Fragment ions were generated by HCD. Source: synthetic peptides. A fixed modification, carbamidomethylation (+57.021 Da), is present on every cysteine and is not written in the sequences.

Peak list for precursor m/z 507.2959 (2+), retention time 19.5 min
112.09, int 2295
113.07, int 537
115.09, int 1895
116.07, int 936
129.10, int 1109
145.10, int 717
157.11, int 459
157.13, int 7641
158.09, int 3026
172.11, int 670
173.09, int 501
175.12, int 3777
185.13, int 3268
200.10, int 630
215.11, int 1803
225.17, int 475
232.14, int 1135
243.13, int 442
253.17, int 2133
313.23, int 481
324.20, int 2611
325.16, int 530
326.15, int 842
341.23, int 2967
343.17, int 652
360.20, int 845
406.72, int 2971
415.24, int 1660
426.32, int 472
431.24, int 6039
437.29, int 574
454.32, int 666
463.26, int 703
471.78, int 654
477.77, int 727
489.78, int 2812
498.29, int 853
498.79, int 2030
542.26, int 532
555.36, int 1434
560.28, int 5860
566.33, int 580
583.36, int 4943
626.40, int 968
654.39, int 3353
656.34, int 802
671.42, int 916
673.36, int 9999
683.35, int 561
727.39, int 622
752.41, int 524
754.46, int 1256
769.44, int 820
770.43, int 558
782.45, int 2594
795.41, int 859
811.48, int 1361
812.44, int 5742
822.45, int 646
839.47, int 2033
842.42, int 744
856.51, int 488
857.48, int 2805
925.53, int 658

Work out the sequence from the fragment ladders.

Precursor neutral mass is 1012.577 Da (m/z 507.2959, charge state 2+).

From the C-terminus, the y series, with water plus one proton (19.018) as its origin:
y1 175.12: +156.10 = R
y2 232.14: +57.02 = G
y3 360.20: +128.06 = Q
y4 431.24: +71.04 = A
y5 560.28: +129.04 = E
y6 673.36: +113.08 = L/I
End of the y ladder to MH+: 340.22 = an open gap

Take a proton (1.007) as the start and read the b series from the N-terminus:
b2 185.13: +184.12 = a gap that may be A + L/I (this step gives no order)
b3 341.23: +156.10 = R
b4 454.32: +113.09 = L/I
b5 583.36: +129.04 = E
b6 654.39: +71.03 = A
b7 782.45: +128.06 = Q
b8 839.47: +57.02 = G
From the last b ion to the whole peptide (MH+, less water): 156.10 = R

Result: [gap 184.12]RLEAQGR, incomplete where a mass is shown. L stands for leucine or isoleucine, which have the same mass.

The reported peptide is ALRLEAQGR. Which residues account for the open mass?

184.12 = AL (calculated 184.121)
Calculated mass 1012.578 Da; observed 1012.577 Da.

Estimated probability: 99%
Peak identities: 112.09: immonium R-NH3, 157.11: y1-H2O, 157.13: a2, 158.09: y1-NH3, 172.11: internal AQ-CO, 175.12: y1, 185.13: b2, 200.10: internal AQ, 215.11: y2-NH3, 232.14: y2, 243.13: internal LE, 313.23: a3, 324.20: b3-NH3, 341.23: b3, 343.17: y3-NH3, 360.20: y3, 406.72: y7-NH3²⁺, 415.24: y7²⁺, 426.32: a4, 431.24: y4, 437.29: b4-NH3, 454.32: b4, 463.26: y8-NH3²⁺, 471.78: y8²⁺, 498.29: parent-H2O²⁺, 498.79: parent-NH3²⁺, 542.26: y5-H2O, 555.36: a5, 560.28: y5, 566.33: b5-NH3, 583.36: b5, 626.40: a6, 654.39: b6, 656.34: y6-NH3, 673.36: y6, 754.46: a7, 782.45: b7, 811.48: a8, 812.44: y7-NH3, 822.45: b8-NH3, 839.47: b8, 925.53: y8-NH3